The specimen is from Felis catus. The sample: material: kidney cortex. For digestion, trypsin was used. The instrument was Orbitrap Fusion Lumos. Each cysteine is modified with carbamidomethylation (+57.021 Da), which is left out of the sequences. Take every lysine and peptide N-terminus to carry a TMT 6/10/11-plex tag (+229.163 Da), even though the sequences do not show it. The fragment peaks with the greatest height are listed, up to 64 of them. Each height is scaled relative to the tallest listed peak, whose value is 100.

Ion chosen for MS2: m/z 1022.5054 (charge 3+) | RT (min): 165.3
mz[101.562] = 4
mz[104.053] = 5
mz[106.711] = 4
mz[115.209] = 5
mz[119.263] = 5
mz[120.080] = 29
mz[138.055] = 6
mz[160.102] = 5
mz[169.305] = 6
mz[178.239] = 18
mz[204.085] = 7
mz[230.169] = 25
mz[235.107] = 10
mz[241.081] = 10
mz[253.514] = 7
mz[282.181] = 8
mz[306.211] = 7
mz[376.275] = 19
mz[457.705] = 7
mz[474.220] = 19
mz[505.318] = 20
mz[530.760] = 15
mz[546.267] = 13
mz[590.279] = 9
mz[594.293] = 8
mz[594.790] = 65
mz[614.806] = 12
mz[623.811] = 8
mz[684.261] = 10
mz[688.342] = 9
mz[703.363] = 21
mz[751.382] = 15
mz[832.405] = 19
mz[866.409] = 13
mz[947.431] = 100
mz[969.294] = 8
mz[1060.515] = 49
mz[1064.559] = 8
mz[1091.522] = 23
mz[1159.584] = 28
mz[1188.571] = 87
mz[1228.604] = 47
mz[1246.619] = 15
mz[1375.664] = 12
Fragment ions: 376.275 (y(1)), 505.318 (y(2)), 751.382 (y(4)), 866.409 (y(5)), 1091.522 (y(7)), 546.267 (y(7)(2+)), 1188.571 (y(8)), 594.790 (y(8)(2+)), 590.279 (b(3)), 703.363 (b(4)), 832.405 (b(5)), 947.431 (b(6)), 1060.515 (b(7)), 1159.584 (b(8)), 1246.619 (b(9)), 1228.604 (b(9)-18), 1375.664 (b(10)-18), 235.107 (internal SF), 684.261 (internal PPQDMD), 104.053 (imm. M), 120.080 (imm. F), 230.169 (intact tag)
Possible sequences: {"AECLEDLVSFIIEEPPQDMDEK": 0.99}
Mods: only the fixed ones
Chemical formula: C128[13C]8H215N27[15N]2O46S2
Theoretical neutral mass: 3064.5027 Da
Precursor error: -2.7 ppm
Explained intensity: 77%
Backbone bonds with an ion: 13 of 21
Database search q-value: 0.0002
Protein: Protein phosphatase 6 regulatory subunit 3 (PPP6R3, A0ABI8APV4)
Protein's organism: Felis catus
Measured neutral mass: 3064.494 Da
Residues whose order the peaks leave open: A1-C3, F10-E14, P16-Q17, M19-D20